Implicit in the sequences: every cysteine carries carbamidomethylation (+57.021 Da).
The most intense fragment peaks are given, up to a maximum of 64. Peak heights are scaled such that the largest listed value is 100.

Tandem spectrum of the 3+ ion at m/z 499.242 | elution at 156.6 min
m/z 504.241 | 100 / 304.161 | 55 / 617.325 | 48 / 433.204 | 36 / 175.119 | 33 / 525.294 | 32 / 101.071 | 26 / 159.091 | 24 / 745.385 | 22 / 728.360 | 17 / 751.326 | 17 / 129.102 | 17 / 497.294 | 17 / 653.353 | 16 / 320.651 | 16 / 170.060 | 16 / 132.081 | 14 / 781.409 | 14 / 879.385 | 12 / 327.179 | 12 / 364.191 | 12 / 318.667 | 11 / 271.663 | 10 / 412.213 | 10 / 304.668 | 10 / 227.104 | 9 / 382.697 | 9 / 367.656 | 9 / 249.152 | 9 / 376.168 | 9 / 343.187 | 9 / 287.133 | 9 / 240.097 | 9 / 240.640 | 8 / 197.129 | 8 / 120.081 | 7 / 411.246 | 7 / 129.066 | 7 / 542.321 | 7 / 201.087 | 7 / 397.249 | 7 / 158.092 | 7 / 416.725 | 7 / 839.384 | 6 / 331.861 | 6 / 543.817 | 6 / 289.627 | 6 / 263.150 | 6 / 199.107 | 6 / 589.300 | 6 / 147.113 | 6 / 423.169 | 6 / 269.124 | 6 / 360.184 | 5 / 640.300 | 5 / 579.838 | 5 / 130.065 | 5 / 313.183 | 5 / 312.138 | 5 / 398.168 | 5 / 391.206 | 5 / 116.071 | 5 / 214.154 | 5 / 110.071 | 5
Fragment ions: 175.119: y1 +R | 304.161: y2 +E | 433.204: y3 +E | 504.241: y4 +A | 617.325: y5 +L | 745.385: y6 +Q | 343.187: b2 +WR | 312.138: b4++ +S(+79.97)L | 751.326: b5 +Q | 376.168: b5++ | 879.385: b6 +Q | 158.092: y1-NH3 | 287.133: y2-NH3 | 728.360: y6-NH3 | 364.191: y6-H2O++ | 412.213: b3-H3PO4 | 525.294: b4-H3PO4 | 263.150: b4-H3PO4++ | 653.353: b5-H3PO4 | 327.179: b5-H3PO4++ | 367.656: b5-NH3++ | 781.409: b6-H3PO4 | 391.206: b6-H3PO4++ | 201.087: internal AE | 101.071: imm. Q | 159.091: imm. W
Top hit: WRS(+79.97)LQQLAEER (0.99)
Mods: phosphorylation on S3 | Share of listed intensity explained: 65% | Protein match: Spectrin alpha chain, non-erythrocytic 1 (SPTAN1, Q13813) | Position in protein: 1215-1225 | Taxon: Homo sapiens | Neutral mass: 1494.704 Da

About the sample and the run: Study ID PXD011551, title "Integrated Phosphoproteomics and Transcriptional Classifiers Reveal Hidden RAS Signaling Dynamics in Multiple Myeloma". Taxonomy: Homo sapiens. Enzyme used for proteolysis: trypsin. Instrument: Q Exactive Plus (fragmentation by HCD).